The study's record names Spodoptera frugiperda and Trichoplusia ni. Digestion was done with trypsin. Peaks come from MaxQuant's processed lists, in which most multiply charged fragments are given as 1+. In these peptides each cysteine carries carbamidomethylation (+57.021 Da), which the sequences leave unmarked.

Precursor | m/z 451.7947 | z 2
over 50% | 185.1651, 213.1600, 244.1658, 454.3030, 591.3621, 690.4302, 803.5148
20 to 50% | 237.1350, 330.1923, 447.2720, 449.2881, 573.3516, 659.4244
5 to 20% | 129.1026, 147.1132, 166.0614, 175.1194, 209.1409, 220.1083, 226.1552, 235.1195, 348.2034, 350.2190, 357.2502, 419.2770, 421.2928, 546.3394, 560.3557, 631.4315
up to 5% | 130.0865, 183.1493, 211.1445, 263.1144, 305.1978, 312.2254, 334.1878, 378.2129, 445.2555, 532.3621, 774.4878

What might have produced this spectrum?
VLVHPLPK (0.99)

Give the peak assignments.
y1-H2O = 129.1026, y1-NH3 = 130.0865, y1 = 147.1132, int(PL-CO) = 183.1493, a2 = 185.1651, int(VH-CO) = 209.1409, int(PL) = 211.1445, b2 = 213.1600, y2-H2O = 226.1552, int(HP) = 235.1195, int(VH) = 237.1350, y2 = 244.1658, b3 = 312.2254, int(VHP) = 334.1878, int(HPL) = 348.2034, int(LVH) = 350.2190, y3 = 357.2502, a4 = 421.2928, int(HPLP) = 445.2555, int(LVHP) = 447.2720, b4 = 449.2881, y4 = 454.3030, b5 = 546.3394, y5 = 591.3621, a6 = 631.4315, b6 = 659.4244, y6 = 690.4302, y7 = 803.5148

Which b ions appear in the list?
b2, b3, b4, b5 and b6.

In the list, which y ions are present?
y1, y2, y3, y4, y5, y6 and y7.

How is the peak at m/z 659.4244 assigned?
m/z 659.4244 corresponds to b6, i.e. the first 6 residues (VLVHPL), charge 1+.